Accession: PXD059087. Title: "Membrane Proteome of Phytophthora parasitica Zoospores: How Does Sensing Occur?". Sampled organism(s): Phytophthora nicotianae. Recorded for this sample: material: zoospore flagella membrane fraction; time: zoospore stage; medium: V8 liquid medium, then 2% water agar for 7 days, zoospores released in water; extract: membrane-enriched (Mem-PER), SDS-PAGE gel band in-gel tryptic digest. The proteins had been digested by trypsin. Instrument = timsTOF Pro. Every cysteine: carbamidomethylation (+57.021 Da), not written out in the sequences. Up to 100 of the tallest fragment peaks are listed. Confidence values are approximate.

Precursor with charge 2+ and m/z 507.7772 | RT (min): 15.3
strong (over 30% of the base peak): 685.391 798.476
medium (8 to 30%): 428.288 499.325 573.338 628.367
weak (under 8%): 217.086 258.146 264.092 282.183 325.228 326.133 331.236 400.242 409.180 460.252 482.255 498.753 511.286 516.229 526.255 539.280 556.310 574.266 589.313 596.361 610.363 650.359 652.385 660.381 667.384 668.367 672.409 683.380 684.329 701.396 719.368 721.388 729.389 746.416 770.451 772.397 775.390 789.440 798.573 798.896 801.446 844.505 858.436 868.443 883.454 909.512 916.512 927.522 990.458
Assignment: SEIGEAPALK [99%]
Mods: none
Formula: C44H75N11O16
Precursor mass error: +0.5 ppm
Bond coverage: 8 of 9
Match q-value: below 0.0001
From protein: Uncharacterized protein (L914_18886, W2I1X8)
Location: 72-81
Marked peaks:
m/z 331.24: y3+
m/z 428.29: y4+
m/z 499.33: y5+
m/z 628.37: y6+
m/z 685.39: y7+
m/z 798.48: y8+
m/z 927.52: y9+
m/z 217.09: b2+
m/z 516.23: b5+
m/z 684.33: b7+
m/z 868.44: b9+
m/z 610.36: y6-H2O+
m/z 667.38: y7-H2O+
m/z 668.37: y7-NH3+
m/z 909.51: y9-H2O+
m/z 282.18: int. PAL